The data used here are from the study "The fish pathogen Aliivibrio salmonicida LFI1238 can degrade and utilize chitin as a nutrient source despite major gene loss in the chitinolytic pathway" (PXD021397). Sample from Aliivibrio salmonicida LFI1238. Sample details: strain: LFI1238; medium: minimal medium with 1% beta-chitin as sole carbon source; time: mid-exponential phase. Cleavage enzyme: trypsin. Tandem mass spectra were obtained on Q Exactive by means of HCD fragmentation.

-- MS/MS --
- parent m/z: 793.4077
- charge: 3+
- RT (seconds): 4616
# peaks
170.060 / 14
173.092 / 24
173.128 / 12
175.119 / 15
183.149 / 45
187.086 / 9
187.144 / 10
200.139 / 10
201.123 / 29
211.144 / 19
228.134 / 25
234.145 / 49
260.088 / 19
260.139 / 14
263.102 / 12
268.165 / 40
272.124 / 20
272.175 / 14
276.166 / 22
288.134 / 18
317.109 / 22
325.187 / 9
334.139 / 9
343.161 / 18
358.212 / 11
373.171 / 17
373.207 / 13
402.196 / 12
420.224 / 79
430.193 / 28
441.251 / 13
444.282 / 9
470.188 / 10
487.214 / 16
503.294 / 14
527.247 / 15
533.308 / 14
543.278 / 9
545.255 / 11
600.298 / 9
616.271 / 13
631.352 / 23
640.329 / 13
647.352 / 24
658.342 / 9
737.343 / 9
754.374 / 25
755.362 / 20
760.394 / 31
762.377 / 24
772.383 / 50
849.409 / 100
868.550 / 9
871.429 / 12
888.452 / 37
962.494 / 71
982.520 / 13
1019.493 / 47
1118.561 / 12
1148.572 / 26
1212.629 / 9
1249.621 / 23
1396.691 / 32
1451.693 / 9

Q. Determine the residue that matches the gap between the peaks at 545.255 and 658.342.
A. Delta = 113.087; match: leucine or isoleucine (L/I) (residue mass 113.084).

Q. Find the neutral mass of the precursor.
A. Taking the proton mass 1.00728 off the m/z and then multiplying by 3 gives 2377.201 Da.

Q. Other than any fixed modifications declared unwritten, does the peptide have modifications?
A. None to report.

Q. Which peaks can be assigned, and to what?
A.
- 234.145: y2
- 420.224: y3
- 533.308: y4
- 647.352: y5
- 762.377: y6
- 849.409: y7
- 962.494: y8
- 1148.572: y9
- 1249.621: y10
- 1396.691: y11
- 173.092: b2
- 373.207: b4
- 545.255: b6
- 658.342: b7
- 772.383: b8
- 982.520: b10
- 268.165: b3-H2O
- 527.247: b6-H2O
- 640.329: b7-H2O
- 754.374: b8-H2O
- 755.362: b8-NH3
- 1212.629: b12-H2O
- 173.128: internal LS-CO
- 183.149: internal PI-CO
- 200.139: internal LN-CO
- 201.123: internal LS
- 211.144: internal PI
- 228.134: internal LN
- 260.088: internal SGD
- 260.139: internal TW-CO
- 288.134: internal TW
- 317.109: internal SDN
- 325.187: internal LNP
- 343.161: internal DLN
- 358.212: internal PIF
- 373.171: internal LSGD
- 430.193: internal LSDN

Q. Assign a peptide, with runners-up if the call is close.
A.
1. ATLSGDLNPIFTWLSDNIWSK: high
Probable co-eluting peptide: GVDLNLLTVFDAVMQEQNITR, charge 3, m/z 792.75; its peaks: y1 175.119, b3 272.124, y2 276.166, y4 503.294, y5 631.352, y6 760.394, y7 888.452, y8 1019.493, y9 1118.561, y12 1451.693